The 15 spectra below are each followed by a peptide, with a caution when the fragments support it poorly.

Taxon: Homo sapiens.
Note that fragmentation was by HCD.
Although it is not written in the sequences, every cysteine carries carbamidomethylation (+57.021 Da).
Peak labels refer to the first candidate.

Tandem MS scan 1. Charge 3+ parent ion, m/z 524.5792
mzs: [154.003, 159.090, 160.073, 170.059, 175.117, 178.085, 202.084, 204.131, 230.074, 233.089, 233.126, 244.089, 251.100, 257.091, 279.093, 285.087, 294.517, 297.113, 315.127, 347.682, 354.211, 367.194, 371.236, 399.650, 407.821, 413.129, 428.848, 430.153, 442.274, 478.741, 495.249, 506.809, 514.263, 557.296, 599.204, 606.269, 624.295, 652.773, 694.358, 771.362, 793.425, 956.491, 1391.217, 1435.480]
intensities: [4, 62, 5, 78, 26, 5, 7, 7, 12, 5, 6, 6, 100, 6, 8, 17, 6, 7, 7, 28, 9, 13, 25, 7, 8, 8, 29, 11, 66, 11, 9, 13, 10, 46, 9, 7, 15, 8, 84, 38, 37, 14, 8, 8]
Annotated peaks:
- 175.117: y1 +R
- 371.236: y3 +PV
- 442.274: y4 +A
- 557.296: y5 +D
- 694.358: y6 +H
- 347.682: y6^2+
- 793.425: y7 +V
- 956.491: y8 +Y
- 478.741: y8^2+
- 514.263: y9^2+ +A
- 354.211: y3-NH3
- 599.204: b5-NH3
- 230.074: internal DN
- 244.089: internal NE
- 315.127: internal NEA
- 430.153: internal DNEA
- 159.090: Imm-W
Ranked matches:
1) WDNEAYVHDAPVR (very high, 99%)
Calculated mass: 1570.7165 Da | Precursor mass error: -0.4 ppm | Neutral mass: 1570.716 Da | Order not fixed by the main ion series: W1-E4, P11-V12

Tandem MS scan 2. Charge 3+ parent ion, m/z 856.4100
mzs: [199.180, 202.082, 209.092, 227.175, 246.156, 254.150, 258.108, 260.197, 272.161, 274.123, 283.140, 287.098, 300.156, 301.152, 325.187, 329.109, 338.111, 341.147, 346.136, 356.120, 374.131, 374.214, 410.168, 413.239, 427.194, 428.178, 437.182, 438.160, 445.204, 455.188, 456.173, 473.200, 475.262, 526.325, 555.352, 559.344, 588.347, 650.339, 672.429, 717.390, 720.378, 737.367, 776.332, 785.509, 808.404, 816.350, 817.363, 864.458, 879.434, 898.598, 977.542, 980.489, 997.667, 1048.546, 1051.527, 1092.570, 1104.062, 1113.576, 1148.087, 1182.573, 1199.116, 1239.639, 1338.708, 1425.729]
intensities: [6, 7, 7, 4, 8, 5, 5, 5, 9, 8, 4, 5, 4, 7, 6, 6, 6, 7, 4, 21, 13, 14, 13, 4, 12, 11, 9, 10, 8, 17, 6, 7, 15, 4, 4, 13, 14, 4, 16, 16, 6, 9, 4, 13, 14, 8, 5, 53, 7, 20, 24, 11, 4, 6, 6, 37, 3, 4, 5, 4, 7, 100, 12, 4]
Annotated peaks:
- 246.156: y2 +AR
- 374.214: y4 +GA
- 475.262: y5 +T
- 588.347: y6 +L
- 717.390: y7 +E
- 864.458: y8 +F
- 977.542: y9 +I
- 1092.570: y10 +D
- 1239.639: y11 +F
- 1338.708: y12 +V
- 1425.729: y13 +S
- 202.082: internal NS
- 254.150: internal LTG-H2O
- 272.161: internal LTG
- 283.140: internal NSV-H2O
- 287.098: internal GDN
- 301.152: internal NSV
- 374.131: internal GDNS
- 428.178: internal PESGG
Ranked matches:
1) TN[Deamidated]RIPESGGDNSVFDIFELTGAAR (low, 45%)
2) TNRIPESGGDN[Deamidated]SVFDIFELTGAAR (very low, 30%)
3) TNRIPESGGDNSVFDIFELTGAAR with an M+1 precursor (very low, 15%)
Neutral mass: 2566.208 Da

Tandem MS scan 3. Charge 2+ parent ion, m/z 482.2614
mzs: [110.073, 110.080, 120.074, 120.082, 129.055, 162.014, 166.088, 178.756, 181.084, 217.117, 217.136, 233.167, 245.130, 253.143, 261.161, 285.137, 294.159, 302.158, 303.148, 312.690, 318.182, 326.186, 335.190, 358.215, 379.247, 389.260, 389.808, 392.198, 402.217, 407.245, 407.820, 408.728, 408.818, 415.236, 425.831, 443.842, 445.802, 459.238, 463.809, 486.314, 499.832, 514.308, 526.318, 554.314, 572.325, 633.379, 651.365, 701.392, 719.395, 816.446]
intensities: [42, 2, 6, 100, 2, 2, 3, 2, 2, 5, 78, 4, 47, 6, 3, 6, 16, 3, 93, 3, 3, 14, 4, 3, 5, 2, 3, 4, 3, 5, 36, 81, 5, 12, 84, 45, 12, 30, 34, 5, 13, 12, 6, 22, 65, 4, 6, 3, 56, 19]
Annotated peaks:
- 166.088: y1 +F
- 303.148: y2 +H
- 402.217: y3 +V
- 459.238: y4 +G
- 572.325: y5 +L
- 719.395: y6 +F
- 816.446: y7 +P
- 408.728: y7^2+
- 245.130: b2 +FP
- 392.198: b3 +F
- 285.137: y2-H2O
- 217.136: a2
- 233.167: internal FL-CO
- 261.161: internal FL
- 294.159: internal GVH
- 318.182: internal FLG
- 358.215: internal PFL
- 407.245: internal LGVH
- 415.236: internal PFLG
- 514.308: internal PFLGV
- 651.365: internal PFLGVH
- 110.073: Imm-H
- 120.082: Imm-F
Ranked matches:
1) FPFLGVHF (very high, 99%)
Calculated mass: 962.5014 Da | Precursor mass error: +7.1 ppm | Neutral mass: 962.508 Da | Order not fixed by the main ion series: none

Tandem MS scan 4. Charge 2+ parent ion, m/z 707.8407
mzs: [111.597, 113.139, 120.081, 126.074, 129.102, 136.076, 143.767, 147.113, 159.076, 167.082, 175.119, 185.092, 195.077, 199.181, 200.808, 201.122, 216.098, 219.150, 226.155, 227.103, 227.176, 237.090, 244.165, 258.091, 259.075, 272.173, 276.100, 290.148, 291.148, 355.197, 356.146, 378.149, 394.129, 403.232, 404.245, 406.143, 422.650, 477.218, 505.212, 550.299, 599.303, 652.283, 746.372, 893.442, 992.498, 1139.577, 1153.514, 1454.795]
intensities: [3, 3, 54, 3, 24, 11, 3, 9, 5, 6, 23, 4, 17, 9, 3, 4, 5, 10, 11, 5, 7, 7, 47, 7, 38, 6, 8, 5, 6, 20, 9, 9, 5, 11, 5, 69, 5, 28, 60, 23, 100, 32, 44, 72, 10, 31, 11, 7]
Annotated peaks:
- 147.113: y1 +K
- 244.165: y2 +P
- 599.303: y5 +PEE
- 746.372: y6 +F
- 893.442: y7 +F
- 1139.577: y9 +FV
- 276.100: b2 +QM[Oxidation]
- 129.102: y1-H2O
- 226.155: y2-H2O
- 355.197: y3-H2O
- 291.148: y5-H2O^2+
- 258.091: b2-H2O
- 259.075: b2-NH3
- 406.143: b3-NH3
- 505.212: b4-NH3
- 652.283: b5-NH3
- 227.103: internal PE
- 356.146: internal PEE
- 120.081: Imm-F
Ranked matches:
1) QM[Oxidation]FVFFPEEPK (very high, 99%)
Calculated mass: 1413.6639 Da | Precursor mass error: +2.1 ppm | Neutral mass: 1413.667 Da | Order not fixed by the main ion series: Q1-M2, F3-V4, P7-E9

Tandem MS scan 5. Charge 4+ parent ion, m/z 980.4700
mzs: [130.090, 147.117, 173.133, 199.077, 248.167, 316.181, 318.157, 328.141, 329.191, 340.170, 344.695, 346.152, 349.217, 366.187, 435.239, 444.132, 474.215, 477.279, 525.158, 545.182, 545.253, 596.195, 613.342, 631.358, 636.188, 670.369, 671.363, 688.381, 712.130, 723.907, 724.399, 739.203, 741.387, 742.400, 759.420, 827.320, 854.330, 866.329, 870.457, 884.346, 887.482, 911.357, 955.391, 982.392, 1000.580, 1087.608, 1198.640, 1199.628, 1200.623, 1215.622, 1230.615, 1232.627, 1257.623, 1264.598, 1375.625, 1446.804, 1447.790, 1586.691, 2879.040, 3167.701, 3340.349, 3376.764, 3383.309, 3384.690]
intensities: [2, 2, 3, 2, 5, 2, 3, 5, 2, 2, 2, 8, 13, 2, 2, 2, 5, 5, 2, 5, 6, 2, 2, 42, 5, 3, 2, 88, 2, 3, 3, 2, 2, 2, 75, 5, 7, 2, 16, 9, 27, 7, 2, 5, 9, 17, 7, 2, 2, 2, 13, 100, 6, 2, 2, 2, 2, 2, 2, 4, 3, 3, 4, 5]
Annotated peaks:
- 613.342: y6-H2O
- 741.387: y8-H2O
Ranked matches:
1) [Carbamyl]-SPDQEGFFNLLSHVQGDRMEGQRCSLQAGPGQTTK (low, 60%)
Neutral mass: 3917.851 Da

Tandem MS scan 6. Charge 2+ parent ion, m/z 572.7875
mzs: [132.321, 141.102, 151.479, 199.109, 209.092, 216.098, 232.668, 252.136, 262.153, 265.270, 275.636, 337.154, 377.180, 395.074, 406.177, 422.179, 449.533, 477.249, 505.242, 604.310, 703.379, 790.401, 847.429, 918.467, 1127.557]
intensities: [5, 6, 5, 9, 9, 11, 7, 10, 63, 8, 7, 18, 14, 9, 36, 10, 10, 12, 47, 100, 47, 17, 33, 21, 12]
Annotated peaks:
- 262.153: y2 +SR
- 377.180: y3 +D
- 505.242: y4 +Q
- 604.310: y5 +V
- 703.379: y6 +V
- 790.401: y7 +S
- 847.429: y8 +G
- 918.467: y9 +A
- 209.092: b2-H2O
- 337.154: b4-H2O
- 199.109: a2
- 216.098: internal AGS
Ranked matches:
1) EPAGSVVQDSR (very high, 99%)
Calculated mass: 1143.5520 Da | Precursor mass error: +7.4 ppm | Neutral mass: 1143.560 Da | Order not fixed by the main ion series: E1-P2, S10-R11

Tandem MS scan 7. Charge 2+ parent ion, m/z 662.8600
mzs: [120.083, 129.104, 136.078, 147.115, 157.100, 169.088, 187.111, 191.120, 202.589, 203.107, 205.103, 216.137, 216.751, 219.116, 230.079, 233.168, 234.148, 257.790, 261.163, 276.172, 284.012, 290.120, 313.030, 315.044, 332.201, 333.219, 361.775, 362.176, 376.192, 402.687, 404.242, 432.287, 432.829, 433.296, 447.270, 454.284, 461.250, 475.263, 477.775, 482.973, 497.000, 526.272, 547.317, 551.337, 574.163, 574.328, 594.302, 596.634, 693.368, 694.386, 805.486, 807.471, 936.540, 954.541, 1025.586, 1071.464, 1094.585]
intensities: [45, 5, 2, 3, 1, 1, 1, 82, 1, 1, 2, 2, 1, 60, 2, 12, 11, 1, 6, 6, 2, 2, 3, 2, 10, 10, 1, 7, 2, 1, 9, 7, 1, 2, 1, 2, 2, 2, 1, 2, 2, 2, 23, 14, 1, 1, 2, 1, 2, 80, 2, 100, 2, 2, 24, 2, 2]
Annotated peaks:
- 147.115: y1 +K
- 234.148: y2 +S
- 333.219: y3 +V
- 432.287: y4 +V
- 547.317: y5 +D
- 694.386: y6 +F
- 807.471: y7 +L
- 404.242: y7^2+
- 954.541: y8 +F
- 477.775: y8^2+
- 1025.586: y9 +A
- 129.104: y1-H2O
- 216.137: y2-H2O
- 936.540: y8-H2O
- 187.111: internal VS
- 191.120: internal AF-CO
- 219.116: internal AF
- 233.168: internal FL-CO
- 261.163: internal FL
- 332.201: internal AFL
- 362.176: internal FDV
- 376.192: internal LFD
- 475.263: internal LFDV
- 120.083: Imm-F
Ranked matches:
1) [Acetyl]-EKAFLFDVVSK (moderate, 75%)
2) EK[Acetyl]AFLFDVVSK (very low, 25%)
Neutral mass: 1323.705 Da

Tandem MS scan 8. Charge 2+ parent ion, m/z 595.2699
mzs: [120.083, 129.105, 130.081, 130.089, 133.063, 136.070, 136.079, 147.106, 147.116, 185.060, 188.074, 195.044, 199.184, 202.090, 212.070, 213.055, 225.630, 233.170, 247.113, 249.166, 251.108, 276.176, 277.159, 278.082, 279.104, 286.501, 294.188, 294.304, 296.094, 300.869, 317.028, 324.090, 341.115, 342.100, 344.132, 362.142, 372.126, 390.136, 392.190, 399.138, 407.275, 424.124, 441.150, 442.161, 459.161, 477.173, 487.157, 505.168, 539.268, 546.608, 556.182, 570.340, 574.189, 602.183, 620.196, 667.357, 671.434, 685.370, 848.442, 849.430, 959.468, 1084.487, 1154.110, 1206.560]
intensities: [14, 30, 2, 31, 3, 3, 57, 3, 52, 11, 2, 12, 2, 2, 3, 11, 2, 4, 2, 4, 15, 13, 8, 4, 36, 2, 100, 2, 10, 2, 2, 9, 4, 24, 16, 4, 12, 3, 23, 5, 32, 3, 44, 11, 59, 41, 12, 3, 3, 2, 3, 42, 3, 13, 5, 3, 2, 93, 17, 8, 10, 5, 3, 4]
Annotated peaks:
- 570.340: y4
- 277.159: y2-NH3
- 667.357: y5-H2O
- 959.468: y7-H2O
- 120.083: Imm-F
Ranked matches:
1) N[Deamidated]PEYDYLFK (low, 55%)
Neutral mass: 1188.525 Da

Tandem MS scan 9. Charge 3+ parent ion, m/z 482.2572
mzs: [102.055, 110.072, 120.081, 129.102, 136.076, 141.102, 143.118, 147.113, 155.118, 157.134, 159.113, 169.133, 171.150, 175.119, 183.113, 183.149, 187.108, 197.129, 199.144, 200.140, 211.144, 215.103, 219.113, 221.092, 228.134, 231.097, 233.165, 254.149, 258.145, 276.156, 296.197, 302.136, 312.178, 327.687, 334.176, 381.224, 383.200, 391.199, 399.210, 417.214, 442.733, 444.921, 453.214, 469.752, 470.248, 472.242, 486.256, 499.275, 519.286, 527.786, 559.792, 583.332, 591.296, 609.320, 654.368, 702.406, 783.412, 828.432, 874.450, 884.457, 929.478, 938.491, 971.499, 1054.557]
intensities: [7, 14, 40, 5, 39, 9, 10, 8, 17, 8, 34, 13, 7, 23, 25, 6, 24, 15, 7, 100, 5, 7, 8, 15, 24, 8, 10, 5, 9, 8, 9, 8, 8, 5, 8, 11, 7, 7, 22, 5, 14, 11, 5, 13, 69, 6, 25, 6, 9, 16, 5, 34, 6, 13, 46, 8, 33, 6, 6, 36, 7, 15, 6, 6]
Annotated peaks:
- 175.119: y1 +R
- 312.178: y2 +H
- 399.210: y3 +S
- 470.248: y4 +A
- 583.332: y5 +I
- 654.368: y6 +A
- 327.687: y6^2+
- 783.412: y7 +E
- 884.457: y8 +T
- 442.733: y8^2+
- 499.275: y9^2+ +L
- 1054.557: y10 +G
- 527.786: y10^2+
- 609.320: y11^2+ +Y
- 228.134: b2 +NL
- 391.199: b3 +Y
- 383.200: y7-H2O^2+
- 200.140: a2
- 221.092: internal YG
- 231.097: internal TE
- 302.136: internal TEA
- 334.176: internal LYG
- 102.055: Imm-E
- 110.072: Imm-H
- 136.076: Imm-Y
Ranked matches:
1) NLYGLTEAIASHR (very high, 99%)
Calculated mass: 1443.7470 Da | Precursor mass error: +1.9 ppm | Neutral mass: 1443.750 Da | Order not fixed by the main ion series: N1-L2

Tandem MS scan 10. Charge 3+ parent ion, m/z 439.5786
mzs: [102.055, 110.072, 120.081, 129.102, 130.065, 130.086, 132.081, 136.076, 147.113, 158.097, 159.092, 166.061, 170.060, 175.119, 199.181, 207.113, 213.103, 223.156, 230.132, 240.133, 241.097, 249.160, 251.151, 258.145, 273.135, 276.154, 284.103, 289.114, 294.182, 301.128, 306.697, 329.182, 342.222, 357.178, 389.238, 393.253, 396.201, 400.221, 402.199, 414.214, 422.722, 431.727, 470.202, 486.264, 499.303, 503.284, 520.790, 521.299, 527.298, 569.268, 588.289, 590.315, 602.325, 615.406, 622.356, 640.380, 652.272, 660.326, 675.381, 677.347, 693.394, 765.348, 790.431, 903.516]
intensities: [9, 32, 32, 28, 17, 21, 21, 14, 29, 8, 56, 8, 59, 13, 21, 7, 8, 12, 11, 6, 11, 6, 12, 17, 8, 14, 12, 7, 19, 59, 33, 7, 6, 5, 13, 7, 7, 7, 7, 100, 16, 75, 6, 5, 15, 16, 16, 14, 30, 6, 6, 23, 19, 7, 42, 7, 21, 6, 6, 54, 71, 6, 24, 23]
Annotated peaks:
- 147.113: y1 +K
- 276.154: y2 +E
- 389.238: y3 +L
- 503.284: y4 +N
- 590.315: y5 +S
- 677.347: y6 +S
- 790.431: y7 +I
- 903.516: y8 +I
- 520.790: y9^2+ +H
- 602.325: y10^2+ +Y
- 414.214: b3 +LYH
- 527.298: b4 +I
- 640.380: b5 +I
- 129.102: y1-H2O
- 130.086: y1-NH3
- 258.145: y2-H2O
- 660.326: y6-NH3
- 396.201: b3-H2O
- 249.160: a2
- 499.303: a4
- 289.114: internal SSN
- 357.178: internal NLE
- 402.199: internal ISSN
- 102.055: Imm-E
- 110.072: Imm-H
- 136.076: Imm-Y
Ranked matches:
1) LYHIISSNLEK (very high, 99%)
Calculated mass: 1315.7136 Da | Precursor mass error: +0.3 ppm | Neutral mass: 1315.714 Da | Order not fixed by the main ion series: none

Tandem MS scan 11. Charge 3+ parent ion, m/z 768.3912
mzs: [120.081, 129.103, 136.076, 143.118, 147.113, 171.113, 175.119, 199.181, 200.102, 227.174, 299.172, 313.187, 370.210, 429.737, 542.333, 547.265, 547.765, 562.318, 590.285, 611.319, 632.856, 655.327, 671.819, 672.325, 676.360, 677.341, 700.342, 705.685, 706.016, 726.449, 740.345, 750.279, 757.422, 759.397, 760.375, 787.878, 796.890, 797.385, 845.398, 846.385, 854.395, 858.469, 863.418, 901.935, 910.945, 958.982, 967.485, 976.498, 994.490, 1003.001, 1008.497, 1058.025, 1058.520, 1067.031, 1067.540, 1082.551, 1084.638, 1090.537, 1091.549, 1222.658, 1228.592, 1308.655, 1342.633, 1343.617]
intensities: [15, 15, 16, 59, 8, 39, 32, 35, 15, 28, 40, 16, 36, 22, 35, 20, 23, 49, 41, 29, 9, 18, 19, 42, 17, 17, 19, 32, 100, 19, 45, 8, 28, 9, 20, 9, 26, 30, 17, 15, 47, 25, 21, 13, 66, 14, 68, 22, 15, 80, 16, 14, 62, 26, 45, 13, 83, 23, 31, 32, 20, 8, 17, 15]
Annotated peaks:
- 175.119: y1 +R
- 562.318: y4 +HHL
- 677.341: y5 +N[Deamidated]
- 863.418: y7 +GE
- 976.498: y8 +L
- 1228.592: y10 +HD
- 1342.633: y11 +N
- 671.819: y11^2+
- 740.345: y12^2+ +H
- 796.890: y13^2+ +L
- 854.395: y14^2+ +D
- 910.945: y15^2+ +I
- 967.485: y16^2+ +L
- 1003.001: y17^2+ +A
- 1067.031: y18^2+ +Q
- 171.113: b2 +AV
- 299.172: b3 +Q
- 370.210: b4 +A
- 1008.497: b18^2+
- 845.398: y7-H2O
- 846.385: y7-NH3
- 787.878: y13-H2O^2+
- 901.935: y15-H2O^2+
- 958.982: y16-NH3^2+
- 994.490: y17-NH3^2+
- 1058.025: y18-H2O^2+
- 1058.520: y18-NH3^2+
- 655.327: b12-H2O^2+
- 143.118: a2
- 199.181: internal LI-CO
- 200.102: internal QA
- 227.174: internal LI
- 313.187: internal QAL
- 797.385: y13^2+ M+1
- 1067.540: y18^2+ M+1
Ranked matches:
1) AVQALIDLHNHDLGEN[Deamidated]HHLR (very high, 98%)
Calculated mass: 2302.1567 Da | Precursor mass error: -2.1 ppm | Neutral mass: 2302.152 Da | Order not fixed by the main ion series: A1-V2, H11-D12, G14-E15

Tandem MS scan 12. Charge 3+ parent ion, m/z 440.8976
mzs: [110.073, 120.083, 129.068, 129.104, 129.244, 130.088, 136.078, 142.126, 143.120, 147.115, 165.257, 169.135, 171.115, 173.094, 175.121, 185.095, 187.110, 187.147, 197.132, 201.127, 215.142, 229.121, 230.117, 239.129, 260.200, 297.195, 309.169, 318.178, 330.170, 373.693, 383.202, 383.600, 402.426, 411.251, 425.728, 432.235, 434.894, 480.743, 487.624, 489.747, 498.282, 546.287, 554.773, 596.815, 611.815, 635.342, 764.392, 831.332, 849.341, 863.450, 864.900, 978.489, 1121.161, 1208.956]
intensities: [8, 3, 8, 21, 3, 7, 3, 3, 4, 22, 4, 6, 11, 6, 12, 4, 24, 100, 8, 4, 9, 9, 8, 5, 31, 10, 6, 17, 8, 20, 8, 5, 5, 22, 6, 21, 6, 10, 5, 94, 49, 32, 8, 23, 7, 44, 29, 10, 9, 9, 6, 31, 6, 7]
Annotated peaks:
- 175.121: y1 +R
- 411.251: y3 +HV
- 498.282: y4 +S
- 635.342: y5 +H
- 318.178: y5^2+
- 764.392: y6 +E
- 863.450: y7 +V
- 432.235: y7^2+
- 978.489: y8 +D
- 489.747: y8^2+
- 546.287: y9^2+ +I
- 596.815: y10^2+ +T
- 129.068: b2 +GA
- 230.117: b3 +T
- 309.169: y5-H2O^2+
- 373.693: y6-H2O^2+
- 480.743: y8-H2O^2+
- 434.894: precursor-H2O^3+
- 173.094: internal AT
- 187.147: internal TI-CO
- 197.132: internal TI-H2O
- 201.127: internal ID-CO
- 215.142: internal TI
- 229.121: internal ID
- 330.170: internal TID
- 110.073: Imm-H
Ranked matches:
1) GATIDVEHSHVR (very high, 99%)
Calculated mass: 1319.6582 Da | Precursor mass error: +9.6 ppm | Neutral mass: 1319.671 Da | Order not fixed by the main ion series: G1-A2, H10-V11

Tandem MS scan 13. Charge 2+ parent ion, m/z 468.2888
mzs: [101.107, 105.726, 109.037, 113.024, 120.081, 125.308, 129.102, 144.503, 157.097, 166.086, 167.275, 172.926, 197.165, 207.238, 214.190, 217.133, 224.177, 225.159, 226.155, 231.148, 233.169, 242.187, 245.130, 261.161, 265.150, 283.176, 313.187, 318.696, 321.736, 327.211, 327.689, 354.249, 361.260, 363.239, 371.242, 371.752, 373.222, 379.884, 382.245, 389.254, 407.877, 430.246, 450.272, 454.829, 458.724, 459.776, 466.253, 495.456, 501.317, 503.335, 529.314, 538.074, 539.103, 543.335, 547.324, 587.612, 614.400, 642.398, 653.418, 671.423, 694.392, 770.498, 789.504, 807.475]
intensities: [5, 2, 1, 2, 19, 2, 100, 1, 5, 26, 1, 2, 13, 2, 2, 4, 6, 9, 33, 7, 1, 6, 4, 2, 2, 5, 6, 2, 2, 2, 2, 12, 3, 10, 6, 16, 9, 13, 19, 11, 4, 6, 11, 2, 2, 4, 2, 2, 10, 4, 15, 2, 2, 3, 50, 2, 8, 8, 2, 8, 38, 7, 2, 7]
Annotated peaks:
- 166.086: y1 +F
- 265.150: y2 +V
- 450.272: y4 +KG
- 547.324: y5 +P
- 694.392: y6 +F
- 807.475: y7 +L
- 242.187: b2 +KL
- 389.254: b3 +F
- 614.400: b5 +PK
- 671.423: b6 +G
- 770.498: b7 +V
- 224.177: b2-H2O
- 225.159: b2-NH3
- 371.242: b3-H2O
- 653.418: b6-H2O
- 327.211: b6-H2O^2+
- 101.107: a1
- 214.190: a2
- 361.260: a3
- 459.776: precursor-NH3^2+
- 129.102: internal GV-CO
- 157.097: internal GV
- 217.133: internal FP-CO
- 226.155: internal PK
- 245.130: internal FP
- 261.161: internal LF
- 283.176: internal PKG
- 373.222: internal FPK
- 382.245: internal PKGV
- 430.246: internal FPKG
- 120.081: Imm-F
Ranked matches:
1) KLFPKGVF (very high, 99%)
Calculated mass: 934.5640 Da | Precursor mass error: -1.0 ppm | Neutral mass: 934.563 Da | Order not fixed by the main ion series: none

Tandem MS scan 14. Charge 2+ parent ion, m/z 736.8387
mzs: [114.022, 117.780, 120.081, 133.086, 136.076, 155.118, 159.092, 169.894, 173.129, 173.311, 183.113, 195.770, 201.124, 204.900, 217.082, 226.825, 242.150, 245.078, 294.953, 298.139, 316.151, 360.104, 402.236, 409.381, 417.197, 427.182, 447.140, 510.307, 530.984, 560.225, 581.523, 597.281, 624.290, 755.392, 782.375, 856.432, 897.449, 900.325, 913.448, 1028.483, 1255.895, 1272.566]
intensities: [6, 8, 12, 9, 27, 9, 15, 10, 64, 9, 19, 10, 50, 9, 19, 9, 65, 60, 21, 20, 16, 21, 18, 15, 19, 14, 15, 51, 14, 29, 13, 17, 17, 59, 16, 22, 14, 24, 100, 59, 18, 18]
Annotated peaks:
- 510.307: y4
- 755.392: y6 +NM
- 856.432: y7 +T
- 913.448: y8 +G
- 1028.483: y9 +D
- 1272.566: y11 +DE
- 201.124: b2 +LS
- 316.151: b3 +D
- 560.225: b5 +ED
- 242.150: y2-H2O
- 183.113: b2-H2O
- 298.139: b3-H2O
- 427.182: b4-H2O
- 173.129: a2
- 217.082: internal DE-CO
- 245.078: internal DE
- 360.104: internal DED
- 447.140: internal SDED
Ranked matches:
1) LSDEDGTNMHLQL (very high, 99%)
Calculated mass: 1471.6613 Da | Precursor mass error: +1.0 ppm | Neutral mass: 1471.663 Da | Order not fixed by the main ion series: L1-S2, N8-M9, H10-L13

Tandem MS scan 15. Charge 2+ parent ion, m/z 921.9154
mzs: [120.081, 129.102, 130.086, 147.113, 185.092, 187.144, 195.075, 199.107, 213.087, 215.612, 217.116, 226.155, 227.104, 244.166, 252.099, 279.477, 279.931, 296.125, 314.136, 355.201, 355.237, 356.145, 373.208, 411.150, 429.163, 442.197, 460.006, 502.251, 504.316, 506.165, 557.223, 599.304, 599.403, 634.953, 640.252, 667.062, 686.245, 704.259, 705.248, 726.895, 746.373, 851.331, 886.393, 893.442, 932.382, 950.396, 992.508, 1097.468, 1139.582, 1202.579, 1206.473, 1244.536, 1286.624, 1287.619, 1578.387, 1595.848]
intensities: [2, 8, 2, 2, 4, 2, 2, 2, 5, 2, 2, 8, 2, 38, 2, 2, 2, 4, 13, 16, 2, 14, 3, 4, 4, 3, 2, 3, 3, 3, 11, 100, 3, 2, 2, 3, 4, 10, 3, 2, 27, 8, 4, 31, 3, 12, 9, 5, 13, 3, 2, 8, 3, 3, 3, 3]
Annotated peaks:
- 147.113: y1 +K
- 244.166: y2 +P
- 373.208: y3 +E
- 502.251: y4 +E
- 599.304: y5 +P
- 746.373: y6 +F
- 893.442: y7 +F
- 992.508: y8 +V
- 1139.582: y9 +F
- 1286.624: y10 +M[Oxidation]
- 213.087: b2 +DP
- 314.136: b3 +T
- 429.163: b4 +D
- 557.223: b5 +Q
- 704.259: b6 +M[Oxidation]
- 851.331: b7 +F
- 950.396: b8 +V
- 1097.468: b9 +F
- 1244.536: b10 +F
- 129.102: y1-H2O
- 130.086: y1-NH3
- 226.155: y2-H2O
- 355.201: y3-H2O
- 195.075: b2-H2O
- 296.125: b3-H2O
- 411.150: b4-H2O
- 686.245: b6-H2O
- 886.393: b8-CH4SO
- 932.382: b8-H2O
- 185.092: a2
- 199.107: internal PT
- 227.104: internal PE
- 356.145: internal PEE
- 442.197: internal PTDQ
- 120.081: Imm-F
- 1287.619: y10 M+1
Ranked matches:
1) DPTDQM[Oxidation]FVFFPEEPK (very high, 99%)
Calculated mass: 1841.8182 Da | Precursor mass error: -1.1 ppm | Neutral mass: 1841.816 Da | Order not fixed by the main ion series: D1-P2